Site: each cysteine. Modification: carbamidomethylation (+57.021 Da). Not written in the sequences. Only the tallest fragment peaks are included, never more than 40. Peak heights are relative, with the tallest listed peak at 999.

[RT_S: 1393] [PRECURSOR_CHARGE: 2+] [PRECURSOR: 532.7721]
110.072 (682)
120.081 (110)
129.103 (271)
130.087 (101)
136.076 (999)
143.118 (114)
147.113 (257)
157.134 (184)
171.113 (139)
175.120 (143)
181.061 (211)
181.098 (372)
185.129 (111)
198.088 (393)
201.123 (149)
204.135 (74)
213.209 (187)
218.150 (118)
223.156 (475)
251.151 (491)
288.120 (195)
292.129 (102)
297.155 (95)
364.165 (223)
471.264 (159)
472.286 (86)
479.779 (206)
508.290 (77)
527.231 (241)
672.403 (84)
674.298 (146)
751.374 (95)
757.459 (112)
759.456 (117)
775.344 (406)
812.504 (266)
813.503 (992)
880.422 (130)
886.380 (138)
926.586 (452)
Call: ALENEGYIR
Chance of being right: 0.70
Marked peaks: 175.12 = y1, 508.29 = y4, 751.37 = y6, 880.42 = y7, 185.13 = b2, 157.13 = a2, 136.08 = immonium Y

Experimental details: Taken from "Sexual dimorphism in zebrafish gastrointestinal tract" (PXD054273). The analysed material came from Danio rerio. The sample: material: gastrointestinal tract. Proteolysis: trypsin. Tandem mass spectra were obtained on Q Exactive HF by means of HCD fragmentation.